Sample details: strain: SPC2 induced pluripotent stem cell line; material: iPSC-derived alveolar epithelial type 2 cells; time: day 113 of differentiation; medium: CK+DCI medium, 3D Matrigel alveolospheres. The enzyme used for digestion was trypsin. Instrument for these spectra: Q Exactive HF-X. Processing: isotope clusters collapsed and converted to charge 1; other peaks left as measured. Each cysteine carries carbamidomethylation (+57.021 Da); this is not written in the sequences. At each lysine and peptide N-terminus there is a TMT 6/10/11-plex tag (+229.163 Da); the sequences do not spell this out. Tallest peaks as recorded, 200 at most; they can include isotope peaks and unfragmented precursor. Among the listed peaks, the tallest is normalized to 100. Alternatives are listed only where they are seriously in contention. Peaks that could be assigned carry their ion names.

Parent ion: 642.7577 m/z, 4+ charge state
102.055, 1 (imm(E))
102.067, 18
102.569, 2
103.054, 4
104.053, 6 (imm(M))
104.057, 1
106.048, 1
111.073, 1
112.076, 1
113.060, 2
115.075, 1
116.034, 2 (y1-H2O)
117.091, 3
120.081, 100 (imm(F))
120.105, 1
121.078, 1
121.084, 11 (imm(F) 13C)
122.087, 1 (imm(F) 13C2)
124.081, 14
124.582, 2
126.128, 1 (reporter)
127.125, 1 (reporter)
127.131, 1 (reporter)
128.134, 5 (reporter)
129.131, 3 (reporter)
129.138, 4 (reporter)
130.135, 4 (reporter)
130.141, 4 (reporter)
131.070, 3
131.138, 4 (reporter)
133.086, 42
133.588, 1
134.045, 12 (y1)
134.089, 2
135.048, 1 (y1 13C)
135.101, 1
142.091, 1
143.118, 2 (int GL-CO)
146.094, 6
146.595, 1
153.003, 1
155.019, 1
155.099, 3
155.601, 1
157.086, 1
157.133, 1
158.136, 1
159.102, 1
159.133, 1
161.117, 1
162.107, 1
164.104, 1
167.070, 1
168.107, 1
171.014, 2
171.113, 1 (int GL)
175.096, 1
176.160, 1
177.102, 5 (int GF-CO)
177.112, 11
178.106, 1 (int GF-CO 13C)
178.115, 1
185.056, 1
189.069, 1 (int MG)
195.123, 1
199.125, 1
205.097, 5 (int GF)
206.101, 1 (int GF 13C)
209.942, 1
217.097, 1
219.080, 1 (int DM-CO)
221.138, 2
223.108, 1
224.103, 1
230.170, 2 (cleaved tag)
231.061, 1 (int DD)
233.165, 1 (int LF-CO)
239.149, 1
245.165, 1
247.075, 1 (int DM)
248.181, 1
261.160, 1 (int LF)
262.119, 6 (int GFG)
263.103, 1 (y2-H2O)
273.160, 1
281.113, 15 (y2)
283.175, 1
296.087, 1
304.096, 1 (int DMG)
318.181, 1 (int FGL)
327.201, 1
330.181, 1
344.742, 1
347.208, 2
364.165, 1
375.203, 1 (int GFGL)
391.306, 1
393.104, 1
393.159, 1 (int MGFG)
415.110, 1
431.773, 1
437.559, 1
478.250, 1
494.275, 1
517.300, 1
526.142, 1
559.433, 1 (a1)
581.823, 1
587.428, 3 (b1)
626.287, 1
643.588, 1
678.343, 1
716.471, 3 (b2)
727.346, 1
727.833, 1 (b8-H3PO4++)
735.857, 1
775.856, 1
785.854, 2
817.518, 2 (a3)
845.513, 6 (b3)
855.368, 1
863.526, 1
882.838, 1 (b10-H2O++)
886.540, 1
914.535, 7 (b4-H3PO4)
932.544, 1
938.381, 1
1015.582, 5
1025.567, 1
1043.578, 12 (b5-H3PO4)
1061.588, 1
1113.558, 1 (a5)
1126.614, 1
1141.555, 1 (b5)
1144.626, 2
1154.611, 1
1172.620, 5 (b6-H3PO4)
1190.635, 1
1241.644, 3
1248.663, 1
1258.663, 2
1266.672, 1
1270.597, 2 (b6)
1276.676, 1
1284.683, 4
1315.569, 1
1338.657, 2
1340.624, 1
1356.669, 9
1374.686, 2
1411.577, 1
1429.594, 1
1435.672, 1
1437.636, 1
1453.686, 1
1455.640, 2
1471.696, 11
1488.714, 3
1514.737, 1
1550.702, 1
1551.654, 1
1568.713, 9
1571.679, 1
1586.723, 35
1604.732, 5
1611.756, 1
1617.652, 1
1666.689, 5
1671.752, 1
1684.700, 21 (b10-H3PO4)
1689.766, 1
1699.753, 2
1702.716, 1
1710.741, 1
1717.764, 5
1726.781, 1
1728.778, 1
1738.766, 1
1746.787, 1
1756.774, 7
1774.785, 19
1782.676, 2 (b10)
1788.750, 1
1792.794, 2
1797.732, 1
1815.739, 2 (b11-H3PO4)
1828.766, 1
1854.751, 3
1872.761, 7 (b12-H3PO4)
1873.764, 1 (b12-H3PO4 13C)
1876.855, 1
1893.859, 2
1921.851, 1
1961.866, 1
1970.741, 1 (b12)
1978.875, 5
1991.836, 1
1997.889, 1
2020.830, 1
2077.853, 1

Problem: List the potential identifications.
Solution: KEES[Phospho]EES[Phospho]DDDMGFGLFD (99%)

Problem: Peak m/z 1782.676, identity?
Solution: m/z 1782.676: b10, the first 10 residues (KEESEESDDD), charge 1+.